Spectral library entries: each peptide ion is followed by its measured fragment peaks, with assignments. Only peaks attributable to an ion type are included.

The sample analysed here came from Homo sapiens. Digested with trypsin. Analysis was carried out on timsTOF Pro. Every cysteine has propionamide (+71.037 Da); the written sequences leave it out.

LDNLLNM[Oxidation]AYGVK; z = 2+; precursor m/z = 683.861
x=303.202 y=87 <y3>; x=326.132 y=52 <b3-NH3>; x=343.161 y=573 <b3>; x=428.252 y=160 <a4>; x=456.245 y=177 <b4>; x=466.266 y=125 <y4>; x=537.304 y=217 <y5>; x=541.337 y=66 <a5>;
x=552.305 y=57 <b5-NH3>; x=569.329 y=88 <b5>; x=675.348 y=51 <precursor-NH3(2+)>; x=734.381 y=402 <y7-CH4SO>; x=781.356 y=93 <y7-NH3>; x=798.379 y=999 <y7>; x=847.469 y=478 <y8-CH4SO>; x=911.465 y=899 <y8>;
x=960.547 y=75 <y9-CH4SO>; x=1024.548 y=231 <y9>
ID confidence: 0.99

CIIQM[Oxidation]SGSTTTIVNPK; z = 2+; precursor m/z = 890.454
x=244.164 y=50 <y2>; x=260.145 y=33 <a2>; x=288.137 y=95 <b2>; x=358.208 y=58 <y3>; x=401.217 y=91 <b3>; x=457.279 y=33 <y4>; x=529.281 y=103 <b4>; x=570.359 y=30 <y5>;
x=671.408 y=30 <y6>; x=690.346 y=40 <y13(2+)>; x=772.461 y=42 <y7>; x=858.448 y=104 <precursor-CH4SO(2+)>; x=873.506 y=49 <y8>; x=1008.448 y=35 <b9>; x=1017.567 y=55 <y10>; x=1104.598 y=44 <y11>;
x=1251.607 y=107 <y12>; x=1492.765 y=149 <y14>; x=1779.887 y=999 <precursor>
ID confidence: 0.99

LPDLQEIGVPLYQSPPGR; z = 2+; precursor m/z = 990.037
x=326.176 y=21 <b3>; x=426.247 y=40 <y4>; x=513.281 y=34 <y5>; x=567.316 y=40 <b5>; x=641.344 y=29 <y6>; x=696.359 y=53 <b6>; x=698.369 y=15 <y13-NH3(2+)>; x=781.445 y=28 <a7>;
x=804.398 y=20 <y7>; x=809.440 y=55 <b7>; x=866.457 y=42 <b8>; x=937.534 y=17 <a9>; x=947.514 y=30 <b9-H2O>; x=965.531 y=60 <b9>; x=1014.539 y=202 <y9>; x=1113.608 y=15 <y10>;
x=1170.620 y=109 <y11>; x=1283.733 y=11 <y12>; x=1865.984 y=14 <y17>; x=1979.053 y=999 <precursor>
ID confidence: 0.99